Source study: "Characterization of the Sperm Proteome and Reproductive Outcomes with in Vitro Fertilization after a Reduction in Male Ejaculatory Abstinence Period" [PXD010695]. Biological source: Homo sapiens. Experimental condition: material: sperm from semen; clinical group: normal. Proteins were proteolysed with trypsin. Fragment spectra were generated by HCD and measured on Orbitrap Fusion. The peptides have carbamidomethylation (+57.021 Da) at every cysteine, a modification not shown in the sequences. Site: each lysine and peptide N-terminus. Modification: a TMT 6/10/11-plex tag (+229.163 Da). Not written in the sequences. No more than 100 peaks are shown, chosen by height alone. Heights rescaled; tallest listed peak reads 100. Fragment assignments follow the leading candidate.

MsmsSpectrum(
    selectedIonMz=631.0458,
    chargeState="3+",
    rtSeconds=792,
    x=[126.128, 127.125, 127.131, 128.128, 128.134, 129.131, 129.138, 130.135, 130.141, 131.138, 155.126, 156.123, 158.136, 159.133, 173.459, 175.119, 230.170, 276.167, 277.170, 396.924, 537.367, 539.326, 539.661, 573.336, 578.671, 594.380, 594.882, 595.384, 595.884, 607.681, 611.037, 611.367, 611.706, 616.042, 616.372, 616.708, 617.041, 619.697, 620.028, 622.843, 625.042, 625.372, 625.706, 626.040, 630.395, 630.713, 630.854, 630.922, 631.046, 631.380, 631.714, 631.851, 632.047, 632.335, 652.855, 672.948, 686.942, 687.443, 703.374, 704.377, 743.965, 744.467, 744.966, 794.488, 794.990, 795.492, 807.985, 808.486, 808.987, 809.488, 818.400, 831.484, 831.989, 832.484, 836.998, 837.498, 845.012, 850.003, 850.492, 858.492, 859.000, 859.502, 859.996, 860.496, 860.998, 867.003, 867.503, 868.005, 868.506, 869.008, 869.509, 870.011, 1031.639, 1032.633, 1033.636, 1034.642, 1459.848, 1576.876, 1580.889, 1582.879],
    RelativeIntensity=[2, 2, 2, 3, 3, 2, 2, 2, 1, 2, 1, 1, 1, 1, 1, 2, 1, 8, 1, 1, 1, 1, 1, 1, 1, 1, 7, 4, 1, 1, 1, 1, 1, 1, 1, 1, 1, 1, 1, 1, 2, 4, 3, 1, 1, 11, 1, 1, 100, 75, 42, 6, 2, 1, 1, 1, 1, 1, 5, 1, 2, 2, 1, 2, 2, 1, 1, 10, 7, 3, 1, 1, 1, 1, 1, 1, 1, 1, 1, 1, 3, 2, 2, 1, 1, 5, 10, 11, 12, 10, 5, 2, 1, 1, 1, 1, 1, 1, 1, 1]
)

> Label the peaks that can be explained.
y1 175.119; y2 276.167; y6 703.374; y7 818.400; y9^2+ 652.855; b3^2+ 537.367; b4^2+ 594.882; b6^2+ 686.942; b7^2+ 743.965; b8^2+ 808.486; b9-H2O^2+ 850.003; b9-NH3^2+ 850.492; precursor-H2O^3+ 625.042; precursor-NH3^3+ 625.372; precursor^3+ 631.046; tag ion 230.170; reporter 126.128; reporter 127.125; reporter 127.131; reporter 128.128; reporter 128.134; reporter 129.131; reporter 129.138; reporter 130.135; reporter 130.141; reporter 131.138; y2 iso1 277.170; b4^2+ iso1 595.384; b4^2+ iso2 595.884; precursor-NH3^3+ iso1 625.706; precursor-NH3^3+ iso2 626.040; precursor^3+ iso1 631.380; precursor^3+ iso2 631.714; precursor^3+ iso3 632.047; b6^2+ iso1 687.443; y6 iso1 704.377; b7^2+ iso1 744.467; b7^2+ iso2 744.966; b8^2+ iso1 808.987; b8^2+ iso2 809.488

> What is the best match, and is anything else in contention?
KKEDALNETR, probability 99%